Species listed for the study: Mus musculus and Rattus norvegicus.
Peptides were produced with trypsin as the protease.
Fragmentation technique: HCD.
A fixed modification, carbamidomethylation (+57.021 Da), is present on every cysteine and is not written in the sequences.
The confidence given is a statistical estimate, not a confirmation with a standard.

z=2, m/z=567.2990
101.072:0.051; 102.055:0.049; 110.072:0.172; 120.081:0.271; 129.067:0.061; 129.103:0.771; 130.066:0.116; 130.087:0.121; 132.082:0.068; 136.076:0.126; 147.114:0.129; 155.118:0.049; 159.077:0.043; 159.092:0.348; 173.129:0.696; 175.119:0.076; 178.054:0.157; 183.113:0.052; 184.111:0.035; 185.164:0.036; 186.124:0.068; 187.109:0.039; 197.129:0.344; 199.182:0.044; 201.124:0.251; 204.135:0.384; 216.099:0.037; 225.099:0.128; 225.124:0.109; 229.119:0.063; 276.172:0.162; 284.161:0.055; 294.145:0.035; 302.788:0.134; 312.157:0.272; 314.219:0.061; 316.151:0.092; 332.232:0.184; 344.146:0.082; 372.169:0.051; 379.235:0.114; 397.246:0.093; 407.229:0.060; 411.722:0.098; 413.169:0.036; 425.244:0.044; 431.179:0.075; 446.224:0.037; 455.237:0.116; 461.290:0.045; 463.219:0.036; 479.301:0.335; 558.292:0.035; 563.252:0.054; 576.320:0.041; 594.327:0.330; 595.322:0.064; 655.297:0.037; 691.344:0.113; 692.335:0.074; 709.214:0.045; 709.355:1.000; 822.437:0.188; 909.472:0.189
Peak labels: 102.055 imm E | 120.081 imm F | 129.103 y1-18 | 130.087 y1-17 | 147.114 y1 | 173.129 internal LS-28 | 183.113 internal LS-18 | 186.124 y2-18 | 187.109 y2-17 | 197.129 a2 | 201.124 internal LS | 204.135 y2 | 225.124 b2 | 229.119 internal LD | 276.172 internal FK | 284.161 a3 | 294.145 b3-18 | 312.157 b3 | 314.219 y3-18 | 316.151 internal SLD | 332.232 y3 | 344.146 internal LDD | 397.246 a4 | 407.229 b4-18 | 411.722 y7(2+) | 425.244 b4 | 431.179 internal SLDD | 455.237 y8(2+) | 461.290 y4-18 | 479.301 y4 | 558.292 prec-18(2+) | 576.320 y5-18 | 594.327 y5 | 655.297 b6 | 691.344 y6-18 | 692.335 y6-17 | 709.355 y6 | 822.437 y7 | 909.472 y8
Putative peptide: (pyro)-ELSLDDFKGK (confidence 75%) / other (confidence 25%)
Observed mass: 1132.583 Da